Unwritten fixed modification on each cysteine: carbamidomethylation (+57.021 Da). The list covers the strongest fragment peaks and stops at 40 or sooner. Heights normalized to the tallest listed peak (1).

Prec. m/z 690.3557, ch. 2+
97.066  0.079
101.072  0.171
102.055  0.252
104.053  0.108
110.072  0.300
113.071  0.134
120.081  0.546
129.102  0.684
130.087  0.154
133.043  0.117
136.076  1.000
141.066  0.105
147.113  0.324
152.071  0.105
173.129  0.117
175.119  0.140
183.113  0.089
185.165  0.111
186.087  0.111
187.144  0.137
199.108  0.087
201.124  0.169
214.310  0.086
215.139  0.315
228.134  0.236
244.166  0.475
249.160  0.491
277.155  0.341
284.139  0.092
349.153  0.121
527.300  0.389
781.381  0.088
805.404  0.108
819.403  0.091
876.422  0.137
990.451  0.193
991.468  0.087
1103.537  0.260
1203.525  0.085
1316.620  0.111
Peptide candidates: {"IYLNFSDPWPK": "99%"}
Modified residues: none; Molecular formula: C68H94N14O17; Calculated mass: 1378.6921 Da; Error: +3.4 ppm; Intensity explained: 62%; Bonds covered: 6 of 10; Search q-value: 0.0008; Stretches of unproven order: I1-Y2, F5-D7, P8-W9
Fragment ions:
* 147.113 = y1
* 244.166 = y2
* 527.300 = y4
* 876.422 = y7
* 990.451 = y8
* 1103.537 = y9
* 277.155 = b2
* 129.102 = y1-H2O
* 130.087 = y1-NH3
* 249.160 = a2
* 228.134 = internal LN
* 284.139 = internal PW
* 349.153 = internal NFS
* 120.081 = imm(F)
* 136.076 = imm(Y)

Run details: Organisms in this study: Anaerostipes caccae and Pseudoramibacter alactolyticus. Sample conditions: material: cells; time: mid-exponential phase. The proteins were cleaved with trypsin. MS instrument: Q Exactive | fragmentation: HCD.